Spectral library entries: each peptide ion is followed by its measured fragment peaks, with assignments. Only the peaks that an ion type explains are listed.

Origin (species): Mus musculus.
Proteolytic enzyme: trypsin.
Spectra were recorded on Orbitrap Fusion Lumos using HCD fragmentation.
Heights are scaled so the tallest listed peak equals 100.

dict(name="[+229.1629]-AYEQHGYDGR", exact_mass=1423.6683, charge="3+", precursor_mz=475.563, ms2={102.055: (3, "immonium E"), 110.071: (28, "immonium H"), 136.076: (10, "immonium Y"), 158.092: (15, "y1-NH3"), 175.119: (17, "y1"), 193.097: (9, "internal-GY-CO"), 195.088: (8, "internal-HG"), 215.114: (8, "y2-NH3"), 221.092: (5, "internal-GY"), 230.170: (38, "tag ion"), 232.140: (100, "y2"), 273.212: (11, "a1"), 301.207: (47, "b1"), 330.141: (7, "y3-NH3"), 336.119: (6, "internal-GYD"), 347.167: (9, "y3"), 352.659: (8, "y6++"), 436.275: (21, "a2"), 458.230: (8, "b6++"), 464.270: (48, "b2"), 473.179: (6, "internal-HGYD"), 510.231: (9, "y4"), 550.227: (7, "y5-NH3"), 565.318: (30, "a3"), 567.251: (83, "y5"), 593.312: (79, "b3"), 693.377: (22, "a4"), 704.309: (15, "y6"), 721.370: (40, "b4")})
ID confidence: 0.99